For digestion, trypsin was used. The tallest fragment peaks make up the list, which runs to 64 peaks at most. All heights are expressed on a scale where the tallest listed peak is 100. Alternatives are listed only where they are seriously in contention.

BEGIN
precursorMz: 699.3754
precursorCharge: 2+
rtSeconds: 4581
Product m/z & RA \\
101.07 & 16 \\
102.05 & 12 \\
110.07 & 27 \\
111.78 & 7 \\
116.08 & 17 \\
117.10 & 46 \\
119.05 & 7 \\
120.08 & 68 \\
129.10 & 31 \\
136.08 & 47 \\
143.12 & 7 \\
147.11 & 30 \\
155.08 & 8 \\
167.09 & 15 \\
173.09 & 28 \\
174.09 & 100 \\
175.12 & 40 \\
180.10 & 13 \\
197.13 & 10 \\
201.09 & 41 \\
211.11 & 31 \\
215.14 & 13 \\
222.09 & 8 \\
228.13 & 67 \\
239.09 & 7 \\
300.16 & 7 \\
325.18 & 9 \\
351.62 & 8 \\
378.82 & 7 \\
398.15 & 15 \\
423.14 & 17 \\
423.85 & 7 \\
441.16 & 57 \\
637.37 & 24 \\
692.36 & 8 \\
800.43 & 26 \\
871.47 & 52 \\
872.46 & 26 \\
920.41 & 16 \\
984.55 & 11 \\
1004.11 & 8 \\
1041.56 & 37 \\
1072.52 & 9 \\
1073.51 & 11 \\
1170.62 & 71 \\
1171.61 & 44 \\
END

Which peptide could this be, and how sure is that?
VQEGLAYSVYIR - 0.99

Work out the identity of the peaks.
immonium Q = 101.07, immonium E = 102.05, immonium Y = 136.08, y1 = 175.12, b2-17 = 211.11, b2 = 228.13, internal EGL = 300.16, y5 = 637.37, y6 = 800.43, y7 = 871.47, y8 = 984.55, y9 = 1041.56, y10 = 1170.62

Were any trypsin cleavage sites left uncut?
No.

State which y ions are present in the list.
y1, y5, y6, y7, y8, y9 and y10.